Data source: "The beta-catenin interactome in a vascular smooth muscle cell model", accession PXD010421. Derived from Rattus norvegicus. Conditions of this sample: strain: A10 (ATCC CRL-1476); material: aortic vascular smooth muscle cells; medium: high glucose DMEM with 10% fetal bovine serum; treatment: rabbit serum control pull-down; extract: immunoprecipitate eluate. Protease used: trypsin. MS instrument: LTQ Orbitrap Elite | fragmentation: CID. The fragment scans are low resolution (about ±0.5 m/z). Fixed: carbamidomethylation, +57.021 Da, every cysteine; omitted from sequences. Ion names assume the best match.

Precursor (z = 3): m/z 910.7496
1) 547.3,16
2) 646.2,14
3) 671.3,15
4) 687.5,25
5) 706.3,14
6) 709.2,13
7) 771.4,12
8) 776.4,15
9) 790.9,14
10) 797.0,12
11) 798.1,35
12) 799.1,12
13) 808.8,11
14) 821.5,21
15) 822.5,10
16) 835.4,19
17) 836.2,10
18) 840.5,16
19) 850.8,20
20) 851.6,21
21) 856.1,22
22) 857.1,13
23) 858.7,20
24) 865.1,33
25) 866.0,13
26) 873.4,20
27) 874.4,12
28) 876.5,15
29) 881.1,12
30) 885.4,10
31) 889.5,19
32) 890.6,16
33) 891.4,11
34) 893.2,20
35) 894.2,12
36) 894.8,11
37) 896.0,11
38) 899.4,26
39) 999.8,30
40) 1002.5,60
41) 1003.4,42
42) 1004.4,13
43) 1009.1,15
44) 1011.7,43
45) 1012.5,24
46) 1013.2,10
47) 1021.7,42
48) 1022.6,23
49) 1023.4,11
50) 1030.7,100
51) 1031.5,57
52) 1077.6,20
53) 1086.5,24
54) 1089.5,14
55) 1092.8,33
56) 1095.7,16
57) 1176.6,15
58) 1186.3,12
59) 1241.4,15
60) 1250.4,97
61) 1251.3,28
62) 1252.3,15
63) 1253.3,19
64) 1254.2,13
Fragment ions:
m/z 547.3: y5+
m/z 776.4: y7+
m/z 1002.5: y9+
m/z 821.5: y16++
m/z 1030.7: y20++
m/z 671.3: b6+
m/z 1089.5: b10+
m/z 865.1: b17++
m/z 1092.8: b21++
m/z 1250.4: b24++
m/z 1003.4: y9+ isotope
Call: LLDSLEPPGEPGPSTSIPENDTVDGR with a calcium ion in place of two protons (+37.947 Da) (unlocalised)
Confidence: 0.40